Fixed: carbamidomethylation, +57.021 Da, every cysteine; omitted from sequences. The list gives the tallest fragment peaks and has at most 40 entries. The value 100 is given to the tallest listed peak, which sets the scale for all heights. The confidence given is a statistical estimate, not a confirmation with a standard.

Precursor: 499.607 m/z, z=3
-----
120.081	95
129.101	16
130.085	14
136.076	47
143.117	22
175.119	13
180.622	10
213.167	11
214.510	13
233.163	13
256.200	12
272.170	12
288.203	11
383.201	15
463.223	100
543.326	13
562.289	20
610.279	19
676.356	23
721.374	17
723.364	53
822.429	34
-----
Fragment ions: [(175.119, "y1"), (463.223, "y5"), (562.289, "y6"), (610.279, "b5"), (723.364, "b6"), (822.429, "b7")]
Potential peptides:
1. TEIHEIVLVGGSSR | good, 90%
Elemental formula: C64H109N19O22; Calculated mass: 1495.7995 Da; Intensity explained: 41%; Bonds covered: 6 of 13; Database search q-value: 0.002; Residues the ladder does not order: T1-E5, G10-S13

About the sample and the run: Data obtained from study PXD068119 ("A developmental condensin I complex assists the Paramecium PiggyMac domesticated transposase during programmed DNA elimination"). This sample is of Paramecium tetraurelia origin. Proteins were proteolysed with trypsin. MS/MS acquired on timsTOF Pro 2.